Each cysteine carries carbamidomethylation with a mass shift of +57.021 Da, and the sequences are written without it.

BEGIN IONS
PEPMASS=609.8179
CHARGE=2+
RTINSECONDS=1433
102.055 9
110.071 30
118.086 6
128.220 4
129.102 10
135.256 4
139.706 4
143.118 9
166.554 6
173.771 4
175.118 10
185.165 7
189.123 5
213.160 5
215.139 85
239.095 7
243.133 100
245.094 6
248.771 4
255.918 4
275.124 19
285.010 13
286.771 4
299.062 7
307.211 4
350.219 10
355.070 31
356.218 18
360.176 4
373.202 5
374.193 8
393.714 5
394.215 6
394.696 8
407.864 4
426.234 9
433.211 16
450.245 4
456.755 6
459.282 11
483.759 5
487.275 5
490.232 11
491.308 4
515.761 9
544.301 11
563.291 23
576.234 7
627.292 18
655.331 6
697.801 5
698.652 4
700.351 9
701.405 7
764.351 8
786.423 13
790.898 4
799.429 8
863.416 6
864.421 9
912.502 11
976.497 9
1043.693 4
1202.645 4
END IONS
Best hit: LELVHHGPM[+15.9949]AV [99%]
PTMs: oxidation on M9
Calculated mass: 1217.6227 Da
Precursor mass error: -1.2 ppm
Bonds covered: 8 of 10
Source protein: Dipeptidyl peptidase 1 (CTSC, P53634)
Protein positions: 362-372
Precursor neutral mass: 1217.621 Da
Order not fixed by the main ion series: L1-E2, P8-M9
Ion assignments: 118.086 -> y1; 189.123 -> y2; 433.211 -> y4; 490.232 -> y5; 627.292 -> y6; 764.351 -> y7; 863.416 -> y8; 976.497 -> y9; 243.133 -> b2; 356.218 -> b3; 786.423 -> b7; 393.714 -> b7(2+); 515.761 -> b9(2+); 426.234 -> y5-CH4SO; 563.291 -> y6-CH4SO; 700.351 -> y7-CH4SO; 912.502 -> y9-CH4SO; 215.139 -> a2; 185.165 -> int. LV-CO; 213.160 -> int. LV; 245.094 -> int. PM[+15.9949]; 275.124 -> int. HH; 350.219 -> int. LVH; 374.193 -> int. VHH; 487.275 -> int. LVHH; 102.055 -> immonium E; 110.071 -> immonium H

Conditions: The analysed material came from Homo sapiens. Fragment ions were generated by HCD.